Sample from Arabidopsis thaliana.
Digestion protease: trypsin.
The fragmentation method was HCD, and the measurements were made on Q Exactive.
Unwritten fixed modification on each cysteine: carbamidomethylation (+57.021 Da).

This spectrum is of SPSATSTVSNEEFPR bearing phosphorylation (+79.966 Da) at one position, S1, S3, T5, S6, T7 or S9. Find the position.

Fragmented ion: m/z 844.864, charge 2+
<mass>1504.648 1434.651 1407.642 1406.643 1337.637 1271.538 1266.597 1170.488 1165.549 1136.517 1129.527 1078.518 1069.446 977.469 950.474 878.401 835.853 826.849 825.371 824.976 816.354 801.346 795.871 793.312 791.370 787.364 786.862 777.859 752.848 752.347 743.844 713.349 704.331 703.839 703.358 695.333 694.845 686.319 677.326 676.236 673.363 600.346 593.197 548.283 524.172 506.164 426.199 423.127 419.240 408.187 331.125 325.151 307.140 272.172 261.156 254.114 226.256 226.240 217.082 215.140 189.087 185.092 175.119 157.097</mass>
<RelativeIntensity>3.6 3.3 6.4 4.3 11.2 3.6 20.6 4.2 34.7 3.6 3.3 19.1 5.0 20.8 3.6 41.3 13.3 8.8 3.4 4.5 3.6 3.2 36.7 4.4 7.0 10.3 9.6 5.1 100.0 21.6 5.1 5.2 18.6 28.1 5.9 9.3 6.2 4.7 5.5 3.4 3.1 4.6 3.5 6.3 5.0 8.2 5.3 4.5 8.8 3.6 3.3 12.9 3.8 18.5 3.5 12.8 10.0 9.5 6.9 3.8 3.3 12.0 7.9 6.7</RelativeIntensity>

Checked against b2 at 185.092 and y14 2+ at 801.346: S3 fits, no fit for S1. Checked against b4 at 423.127, y11 at 1266.597 and y12 at 1337.637: S3 fits, no fit for T5. ion(s): y10 at 1165.549, y11 at 1266.597 and y12 at 1337.637 | fits: S3 | does not fit: S6. The modified site is S3, giving SPS[Phospho]ATSTVSNEEFPR.

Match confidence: firm, 99%
Annotation:
| m/z | ion |
|---|---|
| 157.097 | a2 |
| 175.119 | y1 |
| 185.092 | b2 |
| 189.087 | int. TS |
| 254.114 | b3-H3PO4 |
| 272.172 | y2 |
| 325.151 | b4-H3PO4 |
| 331.125 | int. SNE |
| 419.240 | y3 |
| 423.127 | b4 |
| 426.199 | b5-H3PO4 |
| 506.164 | b5-H2O |
| 524.172 | b5 |
| 548.283 | y4 |
| 593.197 | b6-H2O |
| 677.326 | y5 |
| 713.349 | b8-H3PO4 |
| 791.370 | y6 |
| 793.312 | b8-H2O |
| 795.871 | p-H3PO4 2+ |
| 801.346 | y14 2+ |
| 835.853 | p-H2O 2+ |
| 878.401 | y7 |
| 977.469 | y8 |
| 1078.518 | y9 |
| 1165.549 | y10 |
| 1266.597 | y11 |
| 1337.637 | y12 |
| 1406.643 | y13-H3PO4 |
| 1407.642 | y13-H3PO4 iso1 |